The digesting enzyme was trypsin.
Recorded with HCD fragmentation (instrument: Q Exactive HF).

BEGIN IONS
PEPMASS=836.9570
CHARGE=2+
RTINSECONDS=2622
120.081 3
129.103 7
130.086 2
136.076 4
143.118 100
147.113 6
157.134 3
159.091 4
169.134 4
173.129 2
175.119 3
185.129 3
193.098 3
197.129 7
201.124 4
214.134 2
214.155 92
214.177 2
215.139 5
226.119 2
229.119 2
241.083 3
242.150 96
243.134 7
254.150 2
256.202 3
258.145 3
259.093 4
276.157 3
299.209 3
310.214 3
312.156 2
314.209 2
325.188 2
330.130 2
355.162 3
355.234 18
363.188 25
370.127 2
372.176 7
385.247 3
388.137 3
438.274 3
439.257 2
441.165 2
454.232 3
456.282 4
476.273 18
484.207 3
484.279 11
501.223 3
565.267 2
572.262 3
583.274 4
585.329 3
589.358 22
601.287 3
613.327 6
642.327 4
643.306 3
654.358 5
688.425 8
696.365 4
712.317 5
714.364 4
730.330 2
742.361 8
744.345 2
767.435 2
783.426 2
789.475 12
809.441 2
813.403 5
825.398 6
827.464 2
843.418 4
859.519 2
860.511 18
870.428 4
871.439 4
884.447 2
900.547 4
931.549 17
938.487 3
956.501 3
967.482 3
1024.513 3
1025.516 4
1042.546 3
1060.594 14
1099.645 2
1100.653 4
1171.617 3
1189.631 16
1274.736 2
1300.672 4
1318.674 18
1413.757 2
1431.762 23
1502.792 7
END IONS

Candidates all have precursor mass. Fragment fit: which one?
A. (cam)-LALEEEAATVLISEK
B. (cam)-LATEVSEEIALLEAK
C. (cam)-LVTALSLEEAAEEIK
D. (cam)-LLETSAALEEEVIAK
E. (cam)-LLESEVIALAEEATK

Answer: A ((cam)-LALEEEAATVLISEK). Matches (b and y ions) = 21 for A, 4 for B, 2 for C, 2 for D and 2 for E.

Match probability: 85%
Explained peaks: y1-H2O (129.103), y1-NH3 (130.086), a1 (143.118), y1 (147.113), internal AL-CO (157.134), internal TV-CO (173.129), internal AL (185.129), internal TV (201.124), a2 (214.155), internal LE-CO (215.139), internal EE-H2O (241.083), b2 (242.150), internal LE (243.134), y2-H2O (258.145), internal EE (259.093), y2 (276.157), internal TVL (314.209), internal EEA (330.130), b3 (355.234), y3 (363.188), internal EEE-H2O (370.127), internal LEE (372.176), internal ATVL (385.247), internal EEE (388.137), a4 (456.282), y4 (476.273), b4 (484.279), internal LEEE (501.223), a5 (585.329), y5 (589.358), b5 (613.327), y6 (688.425), a6 (714.364), b6 (742.361), y7 (789.475), b7 (813.403), y8 (860.511), b8 (884.447), y9 (931.549), b9-H2O (967.482), y10 (1060.594), y11-H2O (1171.617), y11 (1189.631), y12-H2O (1300.672), y12 (1318.674), y13-H2O (1413.757), y13 (1431.762), y14 (1502.792)